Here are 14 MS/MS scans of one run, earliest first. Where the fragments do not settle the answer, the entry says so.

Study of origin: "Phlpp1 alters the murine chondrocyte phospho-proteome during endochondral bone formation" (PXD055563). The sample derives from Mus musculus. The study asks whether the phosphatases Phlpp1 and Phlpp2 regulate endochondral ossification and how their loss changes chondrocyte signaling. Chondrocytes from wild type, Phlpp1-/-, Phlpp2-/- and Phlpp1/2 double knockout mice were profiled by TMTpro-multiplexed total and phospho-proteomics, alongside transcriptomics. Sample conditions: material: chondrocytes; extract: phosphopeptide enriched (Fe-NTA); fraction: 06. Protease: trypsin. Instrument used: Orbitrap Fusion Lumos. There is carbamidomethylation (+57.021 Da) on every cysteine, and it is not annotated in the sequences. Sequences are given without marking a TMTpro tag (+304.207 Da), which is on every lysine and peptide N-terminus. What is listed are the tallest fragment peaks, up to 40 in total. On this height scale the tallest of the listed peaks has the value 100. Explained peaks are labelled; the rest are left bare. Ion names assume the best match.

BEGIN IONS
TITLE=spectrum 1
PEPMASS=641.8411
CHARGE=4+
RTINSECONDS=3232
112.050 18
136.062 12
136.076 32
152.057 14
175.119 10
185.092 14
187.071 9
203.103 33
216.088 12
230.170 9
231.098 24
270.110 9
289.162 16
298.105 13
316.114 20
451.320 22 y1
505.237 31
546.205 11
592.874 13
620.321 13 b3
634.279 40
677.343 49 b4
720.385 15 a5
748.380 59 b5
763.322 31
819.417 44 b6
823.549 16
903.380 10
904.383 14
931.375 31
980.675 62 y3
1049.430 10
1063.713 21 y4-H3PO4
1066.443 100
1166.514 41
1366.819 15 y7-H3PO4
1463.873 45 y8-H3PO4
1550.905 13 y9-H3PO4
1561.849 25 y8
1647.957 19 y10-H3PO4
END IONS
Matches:
1) AEDGAAPSPSSET[Phospho]PKK, 85%
2) AEDGAAPSPSS[Phospho]ETPKK, 5%
Positional isomers that this scan does not fully resolve.
Share of listed intensity explained: 40%

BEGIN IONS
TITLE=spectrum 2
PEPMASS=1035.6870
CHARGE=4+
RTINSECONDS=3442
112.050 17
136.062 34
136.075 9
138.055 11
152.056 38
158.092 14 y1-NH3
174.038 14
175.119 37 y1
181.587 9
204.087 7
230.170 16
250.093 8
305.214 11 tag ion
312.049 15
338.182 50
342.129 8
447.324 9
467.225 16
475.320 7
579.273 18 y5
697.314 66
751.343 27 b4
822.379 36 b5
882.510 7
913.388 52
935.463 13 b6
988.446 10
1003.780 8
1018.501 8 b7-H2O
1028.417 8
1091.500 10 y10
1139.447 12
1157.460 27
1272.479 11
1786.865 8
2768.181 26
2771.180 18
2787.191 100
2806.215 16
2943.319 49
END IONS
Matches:
1) ESDDALTVNEETSEESHQM[Oxidation]EGSGVS[Phospho]PAQTDSTSER, 40%
2) ESDDALT[Phospho]VNEETSEESHQM[Oxidation]EGSGVSPAQTDSTSER, 5%
3) another sequence or form, 55%
Positional isomers that this scan does not fully resolve.

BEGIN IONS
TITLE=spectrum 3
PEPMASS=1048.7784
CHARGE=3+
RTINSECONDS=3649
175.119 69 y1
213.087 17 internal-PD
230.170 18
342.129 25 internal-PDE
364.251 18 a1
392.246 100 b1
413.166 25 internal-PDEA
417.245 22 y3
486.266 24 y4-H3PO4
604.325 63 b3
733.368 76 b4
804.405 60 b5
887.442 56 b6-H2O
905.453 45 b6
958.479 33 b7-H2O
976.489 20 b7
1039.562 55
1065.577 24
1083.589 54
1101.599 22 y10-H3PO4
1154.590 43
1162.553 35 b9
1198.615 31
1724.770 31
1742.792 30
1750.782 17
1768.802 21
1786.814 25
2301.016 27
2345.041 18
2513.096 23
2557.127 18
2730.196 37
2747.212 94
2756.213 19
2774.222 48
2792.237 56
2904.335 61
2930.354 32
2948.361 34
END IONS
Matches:
1) SPDEATAADQES[Phospho]EDDLSASRTS[Phospho]LER, 50%
2) SPDEATAADQESEDDLSAS[Phospho]RTS[Phospho]LER, 10%
3) SPDEATAADQES[Phospho]EDDLSAS[Phospho]RTSLER, 5%
4) SPDEATAADQESEDDLS[Phospho]ASRTS[Phospho]LER, 5%
5) another sequence or form, 30%
Positional isomers that this scan does not fully resolve.

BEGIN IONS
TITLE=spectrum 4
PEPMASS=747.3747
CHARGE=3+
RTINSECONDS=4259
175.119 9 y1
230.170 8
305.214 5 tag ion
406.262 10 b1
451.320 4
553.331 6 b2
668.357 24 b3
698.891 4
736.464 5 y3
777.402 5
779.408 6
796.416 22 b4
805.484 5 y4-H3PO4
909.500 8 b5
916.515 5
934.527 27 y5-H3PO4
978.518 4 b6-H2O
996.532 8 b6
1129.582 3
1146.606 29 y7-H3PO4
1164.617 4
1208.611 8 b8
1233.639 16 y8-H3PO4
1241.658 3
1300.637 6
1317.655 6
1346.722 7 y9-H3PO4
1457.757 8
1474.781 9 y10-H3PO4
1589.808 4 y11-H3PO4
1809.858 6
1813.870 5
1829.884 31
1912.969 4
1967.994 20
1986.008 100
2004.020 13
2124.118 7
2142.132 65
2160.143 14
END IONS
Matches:
1) TFDQLSPDES[Phospho]KER, 99%
Share of listed intensity explained: 39%

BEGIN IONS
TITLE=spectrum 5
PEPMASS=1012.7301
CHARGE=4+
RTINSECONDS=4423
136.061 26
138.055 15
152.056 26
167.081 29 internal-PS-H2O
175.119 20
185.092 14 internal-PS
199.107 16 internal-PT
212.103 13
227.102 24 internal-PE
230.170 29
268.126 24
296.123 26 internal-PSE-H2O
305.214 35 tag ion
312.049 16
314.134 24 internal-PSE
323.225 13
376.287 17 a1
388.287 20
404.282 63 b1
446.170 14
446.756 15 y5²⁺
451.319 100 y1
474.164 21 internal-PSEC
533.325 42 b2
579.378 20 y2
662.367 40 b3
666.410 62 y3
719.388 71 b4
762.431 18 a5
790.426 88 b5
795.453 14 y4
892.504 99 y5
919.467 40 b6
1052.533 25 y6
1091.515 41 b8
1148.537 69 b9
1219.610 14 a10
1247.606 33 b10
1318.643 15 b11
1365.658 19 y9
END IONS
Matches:
1) VEEGAEGDGVASNTQVQASALS[Phospho]PTPSECPESQK, 45%
2) VEEGAEGDGVASNTQVQASALSPT[Phospho]PSECPESQK, 25%
3) VEEGAEGDGVASNTQVQAS[Phospho]ALSPTPSECPESQK, 10%
4) VEEGAEGDGVAS[Phospho]NTQVQASALSPTPSECPESQK, 10%
Positional isomers that this scan does not fully resolve.

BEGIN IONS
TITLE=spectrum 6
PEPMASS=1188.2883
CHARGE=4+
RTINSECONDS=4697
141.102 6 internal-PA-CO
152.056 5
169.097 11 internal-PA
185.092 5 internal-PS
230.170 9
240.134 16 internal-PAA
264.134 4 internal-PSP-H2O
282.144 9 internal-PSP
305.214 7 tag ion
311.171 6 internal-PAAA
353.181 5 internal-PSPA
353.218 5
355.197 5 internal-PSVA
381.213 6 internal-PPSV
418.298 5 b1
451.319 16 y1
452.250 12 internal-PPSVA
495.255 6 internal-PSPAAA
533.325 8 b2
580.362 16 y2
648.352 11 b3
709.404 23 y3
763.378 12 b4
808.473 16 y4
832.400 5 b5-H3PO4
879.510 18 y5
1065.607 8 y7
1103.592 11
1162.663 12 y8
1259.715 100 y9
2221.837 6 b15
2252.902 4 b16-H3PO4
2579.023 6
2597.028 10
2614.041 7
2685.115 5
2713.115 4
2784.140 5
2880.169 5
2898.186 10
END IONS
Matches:
1) LDDDS[Phospho]EEDEESRECQESTSSVANPSPAAAPPSVAVEEK, 45%
2) LDDDSEEDEES[Phospho]RECQESTSSVANPSPAAAPPSVAVEEK, 15%
3) LDDDSEEDEESRECQESTSSVANPS[Phospho]PAAAPPSVAVEEK, 15%
4) another sequence or form, 25%
Positional isomers that this scan does not fully resolve.

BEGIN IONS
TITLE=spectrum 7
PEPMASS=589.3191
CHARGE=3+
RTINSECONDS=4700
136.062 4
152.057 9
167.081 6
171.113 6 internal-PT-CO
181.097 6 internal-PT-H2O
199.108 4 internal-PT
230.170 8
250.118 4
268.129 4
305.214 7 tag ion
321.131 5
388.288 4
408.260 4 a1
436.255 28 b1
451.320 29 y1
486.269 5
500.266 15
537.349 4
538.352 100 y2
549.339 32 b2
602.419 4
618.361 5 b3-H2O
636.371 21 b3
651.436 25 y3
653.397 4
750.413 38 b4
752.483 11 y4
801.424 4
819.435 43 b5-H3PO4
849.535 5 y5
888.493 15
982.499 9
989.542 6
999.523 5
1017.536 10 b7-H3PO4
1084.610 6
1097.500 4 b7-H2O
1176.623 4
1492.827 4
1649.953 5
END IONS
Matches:
1) MLSNS[Phospho]PTISK, 99%
Share of listed intensity explained: 74%

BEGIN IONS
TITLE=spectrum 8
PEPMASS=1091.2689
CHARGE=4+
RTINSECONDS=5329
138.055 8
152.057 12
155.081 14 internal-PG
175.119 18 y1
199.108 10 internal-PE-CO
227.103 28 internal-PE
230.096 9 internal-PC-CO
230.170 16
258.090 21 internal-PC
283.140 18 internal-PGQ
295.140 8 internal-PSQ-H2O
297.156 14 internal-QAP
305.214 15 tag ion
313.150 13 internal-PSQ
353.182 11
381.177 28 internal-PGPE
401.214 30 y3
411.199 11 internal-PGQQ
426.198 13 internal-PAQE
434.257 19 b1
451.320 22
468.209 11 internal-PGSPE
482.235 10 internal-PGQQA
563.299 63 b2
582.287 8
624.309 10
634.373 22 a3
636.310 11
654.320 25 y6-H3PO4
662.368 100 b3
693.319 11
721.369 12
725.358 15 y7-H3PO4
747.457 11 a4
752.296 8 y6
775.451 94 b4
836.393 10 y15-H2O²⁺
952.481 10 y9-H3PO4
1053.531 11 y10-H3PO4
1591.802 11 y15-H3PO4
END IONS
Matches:
1) EEVIPGSPEPCPGQQAPGPEPSQPAQELTVQAPSS[Phospho]PER, 75%
2) EEVIPGSPEPCPGQQAPGPEPSQPAQELTVQAPS[Phospho]SPER, 15%
Positional isomers that this scan does not fully resolve.

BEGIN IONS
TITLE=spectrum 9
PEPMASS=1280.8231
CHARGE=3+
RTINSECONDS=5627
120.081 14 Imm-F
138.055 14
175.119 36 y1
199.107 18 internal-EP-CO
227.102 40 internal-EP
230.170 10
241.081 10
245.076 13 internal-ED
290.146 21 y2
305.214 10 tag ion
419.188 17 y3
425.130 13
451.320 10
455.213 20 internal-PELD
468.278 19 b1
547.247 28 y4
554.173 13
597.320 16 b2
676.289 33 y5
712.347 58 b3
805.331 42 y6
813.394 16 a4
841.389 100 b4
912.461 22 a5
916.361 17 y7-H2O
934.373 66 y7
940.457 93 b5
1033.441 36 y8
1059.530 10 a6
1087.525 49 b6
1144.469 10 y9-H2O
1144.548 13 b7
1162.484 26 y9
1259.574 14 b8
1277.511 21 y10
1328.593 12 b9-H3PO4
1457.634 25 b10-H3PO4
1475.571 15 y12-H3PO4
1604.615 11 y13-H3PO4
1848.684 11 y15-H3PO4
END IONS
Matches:
1) YEDEVFGDS[Phospho]EPELDEES[Phospho]EDEVEEEQEDR, 99%
Share of listed intensity explained: 93%

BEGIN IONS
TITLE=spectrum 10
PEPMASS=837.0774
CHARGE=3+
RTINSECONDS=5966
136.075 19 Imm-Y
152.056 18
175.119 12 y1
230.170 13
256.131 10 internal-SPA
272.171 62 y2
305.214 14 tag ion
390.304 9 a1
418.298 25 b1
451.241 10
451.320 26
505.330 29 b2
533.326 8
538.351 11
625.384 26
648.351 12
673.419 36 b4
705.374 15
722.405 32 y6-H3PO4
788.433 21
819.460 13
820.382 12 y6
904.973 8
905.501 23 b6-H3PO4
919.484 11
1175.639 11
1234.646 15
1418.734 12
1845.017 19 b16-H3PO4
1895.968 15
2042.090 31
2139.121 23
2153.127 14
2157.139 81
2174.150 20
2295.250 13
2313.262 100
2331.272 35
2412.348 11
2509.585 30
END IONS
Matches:
1) LSPAYS[Phospho]LGSLTGASPRQS[Phospho]PR, 55%
2) LSPAYSLGSLTGAS[Phospho]PRQS[Phospho]PR, 30%
3) another sequence or form, 15%
Positional isomers that this scan does not fully resolve.

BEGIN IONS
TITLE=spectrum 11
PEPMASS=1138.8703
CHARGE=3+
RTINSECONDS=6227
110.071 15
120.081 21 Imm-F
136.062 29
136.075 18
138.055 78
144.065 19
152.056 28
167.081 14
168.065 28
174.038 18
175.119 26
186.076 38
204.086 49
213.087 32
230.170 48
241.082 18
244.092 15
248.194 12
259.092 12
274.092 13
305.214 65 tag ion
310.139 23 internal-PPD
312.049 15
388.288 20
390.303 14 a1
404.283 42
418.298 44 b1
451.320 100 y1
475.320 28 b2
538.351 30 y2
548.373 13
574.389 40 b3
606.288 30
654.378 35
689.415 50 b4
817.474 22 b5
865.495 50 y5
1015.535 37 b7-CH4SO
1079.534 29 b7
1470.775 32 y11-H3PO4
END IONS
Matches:
1) LGVDQM[Oxidation]DLFGDM[Oxidation]STPPDLNS[Phospho]PTESK, 85%
2) another sequence or form, 15%
Share of listed intensity explained: 47%

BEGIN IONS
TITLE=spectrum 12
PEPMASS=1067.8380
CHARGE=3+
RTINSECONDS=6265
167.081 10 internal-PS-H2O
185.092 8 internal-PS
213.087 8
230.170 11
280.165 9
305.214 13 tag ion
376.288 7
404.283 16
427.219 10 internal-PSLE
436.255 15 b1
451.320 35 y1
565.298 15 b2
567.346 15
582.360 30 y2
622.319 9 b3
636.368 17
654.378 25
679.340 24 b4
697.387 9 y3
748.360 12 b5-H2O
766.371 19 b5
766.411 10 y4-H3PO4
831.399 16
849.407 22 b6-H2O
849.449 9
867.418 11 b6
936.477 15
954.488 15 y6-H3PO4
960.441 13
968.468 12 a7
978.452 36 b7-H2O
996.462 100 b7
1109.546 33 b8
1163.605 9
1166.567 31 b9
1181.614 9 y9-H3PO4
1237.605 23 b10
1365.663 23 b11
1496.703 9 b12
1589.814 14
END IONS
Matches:
1) MEGGSTEIGAQMPSLEGGLSTS[Phospho]DMK, 85%
2) MEGGSTEIGAQMPSLEGGLS[Phospho]TSDMK, 10%
3) MEGGSTEIGAQMPSLEGGLST[Phospho]SDMK, 5%
Positional isomers that this scan does not fully resolve.
Share of listed intensity explained: 75%

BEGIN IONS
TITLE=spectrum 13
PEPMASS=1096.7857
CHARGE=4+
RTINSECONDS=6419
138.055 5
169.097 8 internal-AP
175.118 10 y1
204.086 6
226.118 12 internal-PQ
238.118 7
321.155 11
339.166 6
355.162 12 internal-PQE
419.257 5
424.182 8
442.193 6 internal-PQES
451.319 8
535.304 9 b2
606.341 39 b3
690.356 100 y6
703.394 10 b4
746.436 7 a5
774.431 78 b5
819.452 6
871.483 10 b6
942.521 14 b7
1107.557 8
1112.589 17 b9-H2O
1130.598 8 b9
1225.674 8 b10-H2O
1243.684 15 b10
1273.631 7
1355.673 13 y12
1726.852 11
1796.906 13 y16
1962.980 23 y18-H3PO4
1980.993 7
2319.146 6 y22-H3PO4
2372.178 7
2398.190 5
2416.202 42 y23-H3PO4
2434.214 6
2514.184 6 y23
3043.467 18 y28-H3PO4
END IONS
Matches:
1) TEAPAPASTIPQESWPGPTTPS[Phospho]PTSRPPWAVDPAFAER, 70%
2) TEAPAPASTIPQESWPGPTT[Phospho]PSPTSRPPWAVDPAFAER, 15%
3) another sequence or form, 15%
Positional isomers that this scan does not fully resolve.

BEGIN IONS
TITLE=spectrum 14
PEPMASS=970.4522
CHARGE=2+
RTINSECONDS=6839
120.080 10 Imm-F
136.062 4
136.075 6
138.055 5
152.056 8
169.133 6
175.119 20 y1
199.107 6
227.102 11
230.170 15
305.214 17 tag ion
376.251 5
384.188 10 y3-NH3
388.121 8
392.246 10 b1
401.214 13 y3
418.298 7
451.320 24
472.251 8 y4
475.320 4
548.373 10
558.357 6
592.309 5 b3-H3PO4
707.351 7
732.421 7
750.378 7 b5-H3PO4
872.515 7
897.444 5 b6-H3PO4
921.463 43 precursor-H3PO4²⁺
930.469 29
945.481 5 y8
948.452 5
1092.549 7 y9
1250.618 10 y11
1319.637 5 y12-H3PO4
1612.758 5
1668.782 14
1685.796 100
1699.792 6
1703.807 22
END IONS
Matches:
1) SMS[Phospho]SAFCSLLAPER, 98%
Share of listed intensity explained: 35%